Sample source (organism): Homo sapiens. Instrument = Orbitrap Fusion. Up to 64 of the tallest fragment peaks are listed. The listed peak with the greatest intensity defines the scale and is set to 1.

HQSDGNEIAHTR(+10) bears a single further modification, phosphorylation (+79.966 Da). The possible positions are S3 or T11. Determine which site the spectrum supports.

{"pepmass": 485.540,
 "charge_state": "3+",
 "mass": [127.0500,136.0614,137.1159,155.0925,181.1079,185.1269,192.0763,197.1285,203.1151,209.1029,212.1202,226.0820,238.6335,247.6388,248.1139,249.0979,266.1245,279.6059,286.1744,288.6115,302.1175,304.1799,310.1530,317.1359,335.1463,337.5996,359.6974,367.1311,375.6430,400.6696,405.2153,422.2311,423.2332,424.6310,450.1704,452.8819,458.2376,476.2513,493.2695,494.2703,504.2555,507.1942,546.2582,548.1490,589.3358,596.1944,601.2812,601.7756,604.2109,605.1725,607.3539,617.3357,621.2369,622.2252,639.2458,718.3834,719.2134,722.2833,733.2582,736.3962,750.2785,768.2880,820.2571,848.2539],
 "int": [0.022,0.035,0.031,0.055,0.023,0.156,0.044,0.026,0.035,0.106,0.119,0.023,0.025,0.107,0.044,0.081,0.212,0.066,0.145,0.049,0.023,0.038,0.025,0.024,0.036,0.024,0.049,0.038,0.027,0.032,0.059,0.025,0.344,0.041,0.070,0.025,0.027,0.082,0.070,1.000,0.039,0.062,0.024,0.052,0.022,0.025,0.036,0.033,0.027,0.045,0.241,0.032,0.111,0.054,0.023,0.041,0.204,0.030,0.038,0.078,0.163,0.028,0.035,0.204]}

The modification is assigned to S3: HQS(ph)DGNEIAHTR(+10). S3, not T11, is consistent with y3 at 423.2332, y4 at 494.2703 and y5 at 607.3539.

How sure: 99%
Matched peaks: internal AH-28 181.11; y1 185.13; y3-18(2+) 203.12; internal AH 209.10; y3(2+) 212.12; y4-18(2+) 238.63; y4(2+) 247.64; b2-18 248.11; b2-17 249.10; b2 266.12; y2 286.17; y5(2+) 304.18; internal AHT 310.15; b3-98 335.15; y6-18(2+) 359.70; b7-98(2+) 375.64; y3 423.23; b7(2+) 424.63; b4-98 450.17; parent-98(3+) 452.88; y4 494.27; b5-98 507.19; y10-98(2+) 546.26; b4 548.15; b5 605.17; y5 607.35; b6-98 621.24; y6-18 718.38; b6 719.21; y6 736.40; b7-98 750.28; a7 820.26; b7 848.25